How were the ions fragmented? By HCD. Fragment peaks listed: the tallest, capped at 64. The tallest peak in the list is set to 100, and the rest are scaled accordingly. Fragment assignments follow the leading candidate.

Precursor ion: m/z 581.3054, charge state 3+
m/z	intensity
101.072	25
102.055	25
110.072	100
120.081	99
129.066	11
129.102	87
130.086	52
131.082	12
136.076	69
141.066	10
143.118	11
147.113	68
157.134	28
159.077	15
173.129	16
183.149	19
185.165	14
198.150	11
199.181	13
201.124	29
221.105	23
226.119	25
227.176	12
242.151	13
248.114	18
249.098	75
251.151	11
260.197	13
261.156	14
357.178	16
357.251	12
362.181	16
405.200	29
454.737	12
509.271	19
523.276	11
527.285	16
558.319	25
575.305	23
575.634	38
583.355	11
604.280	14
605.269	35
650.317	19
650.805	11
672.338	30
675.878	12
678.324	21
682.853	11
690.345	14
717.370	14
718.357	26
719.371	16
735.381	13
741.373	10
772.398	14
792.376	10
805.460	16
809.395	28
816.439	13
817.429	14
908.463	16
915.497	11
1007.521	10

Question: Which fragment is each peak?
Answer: a1 = 101.072; imm(H) = 110.072; imm(F) = 120.081; y1-H2O = 129.102; y1-NH3 = 130.086; y2++ = 131.082; imm(Y) = 136.076; y1 = 147.113; internal IQ = 242.151; b2-H2O = 248.114; b2-NH3 = 249.098; internal HI = 251.151; y2 = 261.156; internal IQD = 357.178; b3-NH3 = 362.181; y6++ = 405.200; y7++ = 454.737; y4 = 509.271; b9-NH3++ = 527.285; precursor-H2O+++ = 575.305; precursor-NH3+++ = 575.634; b5-H2O = 604.280; b5-NH3 = 605.269; y5 = 672.338; b6-H2O = 717.370; b6-NH3 = 718.357; b6 = 735.381; b12++ = 741.373; y6-NH3 = 792.376; y6 = 809.395; b7-H2O = 816.439; b7-NH3 = 817.429; y7 = 908.463; b8-H2O = 915.497; y8 = 1007.521

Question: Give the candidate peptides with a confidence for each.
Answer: QHIQDIVVHYTFNK
Reliability: confident, 99%

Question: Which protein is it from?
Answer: Dolichyl-diphosphooligosaccharide--protein glycosyltransferase subunit 1 (RPN1, P04843), residues 419 to 432.

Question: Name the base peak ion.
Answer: m/z 110.072 is assigned as imm(H), that is, the immonium ion of histidine.